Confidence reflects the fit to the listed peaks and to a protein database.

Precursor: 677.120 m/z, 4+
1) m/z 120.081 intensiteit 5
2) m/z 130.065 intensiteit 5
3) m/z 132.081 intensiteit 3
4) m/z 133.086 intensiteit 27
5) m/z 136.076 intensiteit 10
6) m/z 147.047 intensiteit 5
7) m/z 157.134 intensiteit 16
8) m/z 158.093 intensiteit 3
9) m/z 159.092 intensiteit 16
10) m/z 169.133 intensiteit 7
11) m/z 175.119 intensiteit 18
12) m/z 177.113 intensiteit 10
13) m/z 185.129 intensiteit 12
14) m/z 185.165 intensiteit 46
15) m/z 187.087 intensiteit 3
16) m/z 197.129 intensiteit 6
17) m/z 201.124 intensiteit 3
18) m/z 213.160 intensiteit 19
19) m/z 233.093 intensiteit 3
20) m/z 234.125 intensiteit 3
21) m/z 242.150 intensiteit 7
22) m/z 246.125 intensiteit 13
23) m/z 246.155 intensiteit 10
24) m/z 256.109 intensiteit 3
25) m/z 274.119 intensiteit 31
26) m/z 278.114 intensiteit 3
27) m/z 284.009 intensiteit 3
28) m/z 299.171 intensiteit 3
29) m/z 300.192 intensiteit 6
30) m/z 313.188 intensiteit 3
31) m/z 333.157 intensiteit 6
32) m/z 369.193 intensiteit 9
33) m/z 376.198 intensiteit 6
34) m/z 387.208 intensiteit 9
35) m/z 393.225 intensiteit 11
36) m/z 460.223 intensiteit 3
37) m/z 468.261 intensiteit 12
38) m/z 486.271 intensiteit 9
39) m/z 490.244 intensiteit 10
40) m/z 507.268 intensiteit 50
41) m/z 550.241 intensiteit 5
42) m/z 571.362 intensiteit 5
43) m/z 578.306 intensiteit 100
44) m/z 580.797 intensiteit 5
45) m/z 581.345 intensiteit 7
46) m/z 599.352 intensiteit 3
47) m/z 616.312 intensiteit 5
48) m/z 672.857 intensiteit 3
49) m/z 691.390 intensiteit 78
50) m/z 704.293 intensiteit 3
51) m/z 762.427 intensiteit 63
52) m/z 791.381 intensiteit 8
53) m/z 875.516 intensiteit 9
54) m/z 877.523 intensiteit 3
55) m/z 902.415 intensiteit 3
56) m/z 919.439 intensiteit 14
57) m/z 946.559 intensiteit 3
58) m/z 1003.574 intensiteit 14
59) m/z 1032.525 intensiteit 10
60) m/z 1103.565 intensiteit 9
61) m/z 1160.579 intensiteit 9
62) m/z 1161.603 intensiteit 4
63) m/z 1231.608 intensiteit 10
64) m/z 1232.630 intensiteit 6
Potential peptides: {"VLSWIPSNN[Deamidated]HQLQLAGALAIANFAR": "speculative, 30%", "VLSWIPSN[Deamidated]NHQLQLAGALAIANFAR": "speculative, 30%", "VLSWIPSNNHQLQ[Deamidated]LAGALAIANFAR": "speculative, 20%", "VLSWIPSNNHQ[Deamidated]LQLAGALAIANFAR": "speculative, 15%"}
Protein match: Rap1 GTPase-GDP dissociation stimulator 1 (RAP1GDS1, P52306)
Organism: Homo sapiens
Fragment ions (first sequence):
1) m/z 120.081 intensiteit 5 (imm F)
2) m/z 130.065 intensiteit 5 (?)
3) m/z 132.081 intensiteit 3 (?)
4) m/z 133.086 intensiteit 27 (?)
5) m/z 136.076 intensiteit 10 (?)
6) m/z 147.047 intensiteit 5 (?)
7) m/z 157.134 intensiteit 16 (internal LA-CO)
8) m/z 158.093 intensiteit 3 (y1-NH3)
9) m/z 159.092 intensiteit 16 (imm W)
10) m/z 169.133 intensiteit 7 (?)
11) m/z 175.119 intensiteit 18 (y1)
12) m/z 177.113 intensiteit 10 (?)
13) m/z 185.129 intensiteit 12 (internal LA)
14) m/z 185.165 intensiteit 46 (a2)
15) m/z 187.087 intensiteit 3 (?)
16) m/z 197.129 intensiteit 6 (?)
17) m/z 201.124 intensiteit 3 (internal LS)
18) m/z 213.160 intensiteit 19 (b2)
19) m/z 233.093 intensiteit 3 (?)
20) m/z 234.125 intensiteit 3 (?)
21) m/z 242.150 intensiteit 7 (internal QL)
22) m/z 246.125 intensiteit 13 (internal SW-CO)
23) m/z 246.155 intensiteit 10 (y2)
24) m/z 256.109 intensiteit 3 (internal SW-H2O)
25) m/z 274.119 intensiteit 31 (internal SW)
26) m/z 278.114 intensiteit 3 (?)
27) m/z 284.009 intensiteit 3 (?)
28) m/z 299.171 intensiteit 3 (internal IAN)
29) m/z 300.192 intensiteit 6 (b3)
30) m/z 313.188 intensiteit 3 (internal QLA)
31) m/z 333.157 intensiteit 6 (internal ANF)
32) m/z 369.193 intensiteit 9 (?)
33) m/z 376.198 intensiteit 6 (y3-NH3)
34) m/z 387.208 intensiteit 9 (?)
35) m/z 393.225 intensiteit 11 (y3)
36) m/z 460.223 intensiteit 3 (?)
37) m/z 468.261 intensiteit 12 (b4-H2O)
38) m/z 486.271 intensiteit 9 (b4)
39) m/z 490.244 intensiteit 10 (y4-NH3)
40) m/z 507.268 intensiteit 50 (y4)
41) m/z 550.241 intensiteit 5 (?)
42) m/z 571.362 intensiteit 5 (a5)
43) m/z 578.306 intensiteit 100 (y5)
44) m/z 580.797 intensiteit 5 (?)
45) m/z 581.345 intensiteit 7 (b5-H2O)
46) m/z 599.352 intensiteit 3 (b5)
47) m/z 616.312 intensiteit 5 (?)
48) m/z 672.857 intensiteit 3 (precursor-NH3^4)
49) m/z 691.390 intensiteit 78 (y6)
50) m/z 704.293 intensiteit 3 (?)
51) m/z 762.427 intensiteit 63 (y7)
52) m/z 791.381 intensiteit 8 (?)
53) m/z 875.516 intensiteit 9 (y8)
54) m/z 877.523 intensiteit 3 (?)
55) m/z 902.415 intensiteit 3 (?)
56) m/z 919.439 intensiteit 14 (?)
57) m/z 946.559 intensiteit 3 (?)
58) m/z 1003.574 intensiteit 14 (y10)
59) m/z 1032.525 intensiteit 10 (?)
60) m/z 1103.565 intensiteit 9 (?)
61) m/z 1160.579 intensiteit 9 (?)
62) m/z 1161.603 intensiteit 4 (?)
63) m/z 1231.608 intensiteit 10 (?)
64) m/z 1232.630 intensiteit 6 (?)

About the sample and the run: Sample species: Homo sapiens. Digestion enzyme: trypsin. MS2 fragmentation method: HCD.